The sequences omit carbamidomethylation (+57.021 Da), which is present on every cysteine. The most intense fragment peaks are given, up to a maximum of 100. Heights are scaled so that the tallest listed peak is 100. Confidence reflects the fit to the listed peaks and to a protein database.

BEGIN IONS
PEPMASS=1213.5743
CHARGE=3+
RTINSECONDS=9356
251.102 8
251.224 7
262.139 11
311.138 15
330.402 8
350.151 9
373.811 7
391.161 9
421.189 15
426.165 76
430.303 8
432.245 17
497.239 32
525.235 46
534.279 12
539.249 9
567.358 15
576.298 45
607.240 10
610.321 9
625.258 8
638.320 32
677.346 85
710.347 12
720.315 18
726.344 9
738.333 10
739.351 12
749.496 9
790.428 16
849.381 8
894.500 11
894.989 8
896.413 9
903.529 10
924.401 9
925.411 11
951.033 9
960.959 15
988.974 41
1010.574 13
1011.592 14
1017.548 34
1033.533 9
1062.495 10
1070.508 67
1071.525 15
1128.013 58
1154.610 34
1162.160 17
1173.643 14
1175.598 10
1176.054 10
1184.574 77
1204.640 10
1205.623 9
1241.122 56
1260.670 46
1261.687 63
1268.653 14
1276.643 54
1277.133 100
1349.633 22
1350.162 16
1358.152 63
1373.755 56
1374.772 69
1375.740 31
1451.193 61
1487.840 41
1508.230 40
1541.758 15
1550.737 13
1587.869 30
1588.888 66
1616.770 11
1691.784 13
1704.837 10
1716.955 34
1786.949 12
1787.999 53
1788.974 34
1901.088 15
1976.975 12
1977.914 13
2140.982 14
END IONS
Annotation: 262.139 y2; 432.245 y4; 576.298 y6; 677.346 y7; 790.428 y8; 903.529 y9; 1017.548 y10; 1154.610 y11; 1541.758 y14; 1704.837 y15; 1976.975 y18; 988.974 y18++; 1070.508 y19++; 1128.013 y20++; 1184.574 y21++; 1241.122 y22++; 1276.643 y23++; 1358.152 y24++; 1451.193 y25++; 625.258 b6; 738.333 b7; 924.401 b8; 1176.054 y21-NH3++; 1349.633 y24-NH3++; 391.161 b4-H2O; 607.240 b6-H2O; 720.315 b7-H2O; 896.413 a8; 421.189 int WYA
Top candidate: GYSTSELWYAILDYGTNYCNLHNLITGSGLDK (very high)
Precursor error: -0.7 ppm
Backbone bonds with an ion: 19 of 31
Precursor neutral mass: 3637.701 Da
Order taken from the database: G1-E6, G15-N17, C19-L21, G27-S28, G29-L30, D31-K32

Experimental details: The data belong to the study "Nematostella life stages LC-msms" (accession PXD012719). Species: Nematostella vectensis. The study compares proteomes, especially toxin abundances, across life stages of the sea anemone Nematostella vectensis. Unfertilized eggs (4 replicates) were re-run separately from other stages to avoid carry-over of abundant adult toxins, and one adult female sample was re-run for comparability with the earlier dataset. The protease here was trypsin. MS2 spectra: HCD, acquired on Q Exactive.